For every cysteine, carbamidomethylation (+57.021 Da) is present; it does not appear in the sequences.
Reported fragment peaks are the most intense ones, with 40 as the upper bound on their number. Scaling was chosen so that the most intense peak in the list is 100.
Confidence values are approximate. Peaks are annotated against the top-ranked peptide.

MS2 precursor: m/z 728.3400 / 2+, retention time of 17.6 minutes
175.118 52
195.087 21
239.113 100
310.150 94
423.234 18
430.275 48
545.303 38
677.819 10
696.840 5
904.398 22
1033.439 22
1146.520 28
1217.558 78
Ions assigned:
| m/z | ion |
|---|---|
| 175.118 | y1 |
| 430.275 | y4 |
| 545.303 | y5 |
| 904.398 | y8 |
| 1033.439 | y9 |
| 1146.520 | y10 |
| 1217.558 | y11 |
| 677.819 | y12^2 |
| 239.113 | b2 |
| 310.150 | b3 |
| 423.234 | b4 |
Candidate: THAIEN[Deamidated]Q[Deamidated]DDGVVR
How sure: good
Alternatives: -
Formula: C59H94N18O25
Calculated monoisotopic mass: 1454.6638 Da
Precursor mass error: +1.2 ppm
Matched intensity: 95%
Bond coverage: 8 of 12
Residues the ladder does not order: N6-D8, G10-V12

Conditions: Enzymatic digestion was performed using trypsin. Instrument | Q Exactive HF.